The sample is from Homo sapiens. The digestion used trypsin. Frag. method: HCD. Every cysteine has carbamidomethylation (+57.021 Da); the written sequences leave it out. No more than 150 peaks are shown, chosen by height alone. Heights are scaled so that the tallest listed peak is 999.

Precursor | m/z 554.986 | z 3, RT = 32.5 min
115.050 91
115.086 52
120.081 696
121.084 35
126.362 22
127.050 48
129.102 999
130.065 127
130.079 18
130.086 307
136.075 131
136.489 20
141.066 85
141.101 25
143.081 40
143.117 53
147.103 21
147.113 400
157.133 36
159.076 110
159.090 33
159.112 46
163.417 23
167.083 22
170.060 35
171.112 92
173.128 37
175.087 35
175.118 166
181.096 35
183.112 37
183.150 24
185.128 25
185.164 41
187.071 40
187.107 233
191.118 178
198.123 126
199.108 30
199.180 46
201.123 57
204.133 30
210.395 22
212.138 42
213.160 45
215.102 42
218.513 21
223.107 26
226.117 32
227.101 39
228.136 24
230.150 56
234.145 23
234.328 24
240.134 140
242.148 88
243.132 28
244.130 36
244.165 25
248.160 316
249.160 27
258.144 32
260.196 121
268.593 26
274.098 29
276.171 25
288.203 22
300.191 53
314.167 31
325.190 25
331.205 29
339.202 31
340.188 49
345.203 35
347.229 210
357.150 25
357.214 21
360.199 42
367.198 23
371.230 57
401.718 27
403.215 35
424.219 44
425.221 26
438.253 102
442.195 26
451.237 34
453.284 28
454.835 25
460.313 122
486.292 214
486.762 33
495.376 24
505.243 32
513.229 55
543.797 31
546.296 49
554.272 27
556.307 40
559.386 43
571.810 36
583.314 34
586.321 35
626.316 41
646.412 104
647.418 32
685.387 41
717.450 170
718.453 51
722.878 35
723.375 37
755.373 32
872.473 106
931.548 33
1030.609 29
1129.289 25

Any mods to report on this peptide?
Modified: yes (carbamylation on the N-terminus).

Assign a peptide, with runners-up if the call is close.
(+43.01)-AFKDKVDVASVIVTK (99%)

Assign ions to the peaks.
147.113 = y1 | 248.160 = y2 | 347.229 = y3 | 460.313 = y4 | 559.386 = y5 | 646.412 = y6 | 717.450 = y7 | 931.548 = y9 | 1030.609 = y10 | 115.050 = b1 | 505.243 = b4 | 424.219 = b7^2 | 129.102 = y1-H2O | 130.086 = y1-NH3 | 230.150 = y2-H2O | 240.134 = VAS-H2O internal | 258.144 = VAS internal | 300.191 = SVI internal | 357.214 = VASV internal | 371.230 = ASVI internal | 120.081 = F immonium | 121.084 = F immonium iso1 | 647.418 = y6 iso1 | 718.453 = y7 iso1

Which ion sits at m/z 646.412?
The annotation at m/z 646.412 is y6, which stands for the last 6 residues (SVIVTK), charge 1+.

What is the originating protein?
Signal recognition particle subunit SRP54 (SRP54, P61011), residues 235 to 249.

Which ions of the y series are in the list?
y1, y2, y3, y4, y5, y6, y7, y9 and y10.